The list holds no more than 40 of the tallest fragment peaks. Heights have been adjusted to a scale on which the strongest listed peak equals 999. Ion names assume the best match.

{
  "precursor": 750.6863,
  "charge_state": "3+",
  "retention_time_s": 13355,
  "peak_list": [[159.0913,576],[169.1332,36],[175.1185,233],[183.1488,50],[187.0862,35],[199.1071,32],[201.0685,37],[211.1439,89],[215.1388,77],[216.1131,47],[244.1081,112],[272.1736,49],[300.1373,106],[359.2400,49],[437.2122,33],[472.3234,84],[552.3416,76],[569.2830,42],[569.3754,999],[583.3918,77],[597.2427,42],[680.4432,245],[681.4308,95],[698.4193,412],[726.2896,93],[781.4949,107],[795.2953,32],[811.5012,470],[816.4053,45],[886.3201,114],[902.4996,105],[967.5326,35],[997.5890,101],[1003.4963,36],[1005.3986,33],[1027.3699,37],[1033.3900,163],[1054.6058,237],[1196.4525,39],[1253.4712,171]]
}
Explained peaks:
175.1185 → y1 +R
359.2400 → y3 +LA
472.3234 → y4 +L
569.3754 → y5 +P
698.4193 → y6 +E
811.5012 → y7 +L
997.5890 → y8 +W
1054.6058 → y9 +G
437.2122 → b4
597.2427 → b5 +C(+57.02)
726.2896 → b6 +E
886.3201 → b7 +C(+57.02)
1033.3900 → b8 +F
1196.4525 → b9 +Y
1253.4712 → b10 +G
552.3416 → y5-NH3
183.1488 → internal PL-CO
211.1439 → internal PL
216.1131 → internal GW-CO
244.1081 → internal GW
159.0913 → imm. W
Putative peptide: LDAHC(+57.02)EC(+57.02)FYGWLEPLLAR (0.99)
Modified residues: carbamidomethylation on C5 and carbamidomethylation on C7; Chemical formula: C102H148N26O28S2; Error: -1.2 ppm; Intensity explained: 77%; Protein: Polypeptide N-acetylgalactosaminyltransferase 3 (GALNT3, Q14435); Neutral mass: 2249.037 Da

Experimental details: Taxonomy: Homo sapiens. Conditions of this sample: material: colon mucosa biopsy (sigmoid); clinical group: ulcerative colitis (non-inflamed tissue); method: nanoLC C18, Q Exactive Plus, positive DDA, label-free. Peptides were fragmented with HCD.